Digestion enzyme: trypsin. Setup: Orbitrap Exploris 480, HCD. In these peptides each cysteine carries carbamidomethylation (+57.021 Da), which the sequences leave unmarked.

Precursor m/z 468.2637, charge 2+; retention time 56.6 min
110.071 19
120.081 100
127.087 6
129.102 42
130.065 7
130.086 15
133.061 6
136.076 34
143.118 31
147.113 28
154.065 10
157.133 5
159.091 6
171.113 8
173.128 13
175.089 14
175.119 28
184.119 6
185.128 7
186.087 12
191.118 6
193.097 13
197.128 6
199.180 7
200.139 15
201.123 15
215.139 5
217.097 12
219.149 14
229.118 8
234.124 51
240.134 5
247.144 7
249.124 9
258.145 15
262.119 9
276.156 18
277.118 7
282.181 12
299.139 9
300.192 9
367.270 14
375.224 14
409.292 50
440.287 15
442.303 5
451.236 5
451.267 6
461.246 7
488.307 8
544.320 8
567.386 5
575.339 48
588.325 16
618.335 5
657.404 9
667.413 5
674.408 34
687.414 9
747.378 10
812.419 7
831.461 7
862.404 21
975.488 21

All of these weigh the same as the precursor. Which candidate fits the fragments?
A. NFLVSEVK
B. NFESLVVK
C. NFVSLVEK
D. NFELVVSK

C (NFVSLVEK).

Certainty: 0.99
What each peak is:
y1 147.113
y2 276.156
y3 375.224
y4 488.307
y5 575.339
y6 674.408
b2 262.119
y1-H2O 129.102
y1-NH3 130.086
y2-H2O 258.145
a2 234.124
VSL-H2O internal 282.181
VSL internal 300.192
immonium F 120.081